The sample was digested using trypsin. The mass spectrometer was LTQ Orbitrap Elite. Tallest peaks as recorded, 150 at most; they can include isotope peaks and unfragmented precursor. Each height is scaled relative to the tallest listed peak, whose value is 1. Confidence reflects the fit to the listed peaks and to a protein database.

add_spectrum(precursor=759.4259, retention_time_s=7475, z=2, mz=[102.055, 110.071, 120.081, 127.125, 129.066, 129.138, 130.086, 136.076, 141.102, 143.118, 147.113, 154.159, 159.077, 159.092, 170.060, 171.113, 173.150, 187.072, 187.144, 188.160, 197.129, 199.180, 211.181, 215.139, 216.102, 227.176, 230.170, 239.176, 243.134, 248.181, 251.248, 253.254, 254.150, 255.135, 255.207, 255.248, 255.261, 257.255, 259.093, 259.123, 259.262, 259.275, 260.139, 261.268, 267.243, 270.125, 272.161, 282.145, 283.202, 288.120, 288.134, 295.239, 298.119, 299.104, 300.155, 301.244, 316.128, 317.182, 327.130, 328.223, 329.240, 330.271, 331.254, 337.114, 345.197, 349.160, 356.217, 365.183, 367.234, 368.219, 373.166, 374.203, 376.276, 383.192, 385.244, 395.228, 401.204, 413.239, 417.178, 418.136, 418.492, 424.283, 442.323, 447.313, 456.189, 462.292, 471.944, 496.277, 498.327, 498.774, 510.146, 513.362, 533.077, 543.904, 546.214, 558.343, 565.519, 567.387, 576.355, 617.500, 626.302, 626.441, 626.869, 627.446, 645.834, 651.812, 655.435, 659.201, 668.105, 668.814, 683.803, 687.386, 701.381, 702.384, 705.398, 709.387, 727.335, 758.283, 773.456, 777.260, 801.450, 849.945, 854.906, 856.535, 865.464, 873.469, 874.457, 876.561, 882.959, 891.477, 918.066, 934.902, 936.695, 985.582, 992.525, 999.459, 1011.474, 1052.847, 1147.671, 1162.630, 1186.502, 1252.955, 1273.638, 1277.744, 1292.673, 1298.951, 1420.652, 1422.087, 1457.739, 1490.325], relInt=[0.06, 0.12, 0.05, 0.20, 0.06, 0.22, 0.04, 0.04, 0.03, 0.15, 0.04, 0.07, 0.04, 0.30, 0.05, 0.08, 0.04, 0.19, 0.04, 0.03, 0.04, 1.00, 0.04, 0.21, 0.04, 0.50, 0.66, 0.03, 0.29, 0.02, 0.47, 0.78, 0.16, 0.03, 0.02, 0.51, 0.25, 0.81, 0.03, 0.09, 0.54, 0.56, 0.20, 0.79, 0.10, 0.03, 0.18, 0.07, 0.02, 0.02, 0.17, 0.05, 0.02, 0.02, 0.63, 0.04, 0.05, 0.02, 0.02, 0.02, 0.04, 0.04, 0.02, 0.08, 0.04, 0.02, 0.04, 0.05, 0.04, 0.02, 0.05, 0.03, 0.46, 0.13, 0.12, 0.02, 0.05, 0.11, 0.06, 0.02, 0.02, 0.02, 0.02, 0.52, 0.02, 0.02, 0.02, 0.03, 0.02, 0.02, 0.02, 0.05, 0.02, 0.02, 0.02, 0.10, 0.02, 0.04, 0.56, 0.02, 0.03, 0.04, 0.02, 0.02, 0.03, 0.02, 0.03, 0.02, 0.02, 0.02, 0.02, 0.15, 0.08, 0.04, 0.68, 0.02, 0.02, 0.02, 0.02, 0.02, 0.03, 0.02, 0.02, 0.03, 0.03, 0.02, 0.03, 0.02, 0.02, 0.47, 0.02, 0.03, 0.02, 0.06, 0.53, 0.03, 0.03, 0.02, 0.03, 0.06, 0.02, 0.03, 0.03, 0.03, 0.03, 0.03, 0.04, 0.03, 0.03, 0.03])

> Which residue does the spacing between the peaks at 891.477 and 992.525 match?
The gap is 101.048, which matches threonine (T), residue mass 101.048.

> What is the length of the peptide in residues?
Length: 11 residues.

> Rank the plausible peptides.
  ILEGITWEEAK(tmt) (prob. 99%)

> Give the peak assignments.
102.055: imm. E | 127.125: tag reporter | 129.138: tag reporter | 159.092: imm. W | 199.180: a(2) | 227.176: b(2) | 230.170: tag ion | 254.150: internal GIT-H2O | 272.161: internal GIT | 282.145: internal LEG-H2O | 300.155: internal LEG | 328.223: a(3) | 356.217: b(3) | 376.276: y(1) | 385.244: a(4) | 395.228: b(4)-H2O | 401.204: internal EGIT | 413.239: b(4) | 417.178: internal TWE | 447.313: y(2) | 558.343: y(3)-H2O | 576.355: y(3) | 687.386: y(4)-H2O | 705.398: y(4) | 873.469: y(5)-H2O | 874.457: y(5)-NH3 | 891.477: y(5) | 992.525: y(6) | 1162.630: y(8)

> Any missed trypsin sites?
None present.

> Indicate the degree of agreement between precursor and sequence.
Error in ppm: +2.1 (calculated m/z 759.4243).

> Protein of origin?
Adducin (MGAL_10B092214, A0A8B6HF54), residues 522 to 532.